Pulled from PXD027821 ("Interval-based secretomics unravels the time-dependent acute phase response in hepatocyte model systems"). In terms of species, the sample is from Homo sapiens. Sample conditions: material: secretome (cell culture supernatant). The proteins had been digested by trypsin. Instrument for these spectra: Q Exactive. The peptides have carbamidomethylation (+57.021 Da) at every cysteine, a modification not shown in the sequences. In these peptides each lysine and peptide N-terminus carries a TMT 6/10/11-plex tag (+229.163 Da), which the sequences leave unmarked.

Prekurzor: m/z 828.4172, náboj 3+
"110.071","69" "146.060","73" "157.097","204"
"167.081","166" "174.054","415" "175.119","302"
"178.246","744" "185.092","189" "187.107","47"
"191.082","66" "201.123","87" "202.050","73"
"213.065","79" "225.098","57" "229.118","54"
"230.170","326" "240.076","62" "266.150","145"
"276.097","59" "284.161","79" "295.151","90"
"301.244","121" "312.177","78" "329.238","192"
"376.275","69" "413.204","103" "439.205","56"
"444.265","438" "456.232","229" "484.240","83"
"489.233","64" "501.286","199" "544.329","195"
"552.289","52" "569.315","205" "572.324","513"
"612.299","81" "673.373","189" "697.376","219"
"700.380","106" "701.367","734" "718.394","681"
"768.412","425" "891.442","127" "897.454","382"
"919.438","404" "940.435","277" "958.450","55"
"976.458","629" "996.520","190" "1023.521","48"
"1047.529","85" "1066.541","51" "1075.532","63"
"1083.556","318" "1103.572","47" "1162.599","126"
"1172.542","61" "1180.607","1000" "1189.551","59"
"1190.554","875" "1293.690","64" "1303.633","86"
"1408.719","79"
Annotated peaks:
175.119: y1
312.177: y2
456.232: y4
569.315: y5
697.376: y6
768.412: y7
897.454: y8
996.520: y9
1083.556: y10
1180.607: y11
1293.690: y12
1408.719: y13
329.238: b1
444.265: b2
501.286: b3
572.324: b4
701.367: b5
919.438: b6
976.458: b7
1075.532: b8
1190.554: b9
1303.633: b10
295.151: y2-NH3
439.205: y4-NH3
552.289: y5-NH3
1162.599: y11-H2O
958.450: b7-H2O
1172.542: b9-H2O
301.244: a1
544.329: a4
673.373: a5
891.442: a6
1047.529: a8
157.097: int(GV)
167.081: int(PS-H2O)
185.092: int(PS)
187.107: int(SV)
201.123: int(DL-CO)
225.098: int(SH)
229.118: int(DL)
266.150: int(PSV-H2O)
276.097: int(W(+31.99)G)
284.161: int(PSV)
413.204: int(DLPS)
484.240: int(PSVEA)
612.299: int(PSVEAQ)
110.071: H immonium
230.170: intact tag
ID: VDGAEW(+31.99)GVDLPSVEAQLGSHR, 0.90
Matched intensity: 78% | Cleavages seen: 19 of 20 | Source protein: Plectin (PLEC, Q15149) | Position in protein: 676-696 | Measured neutral mass: 2482.230 Da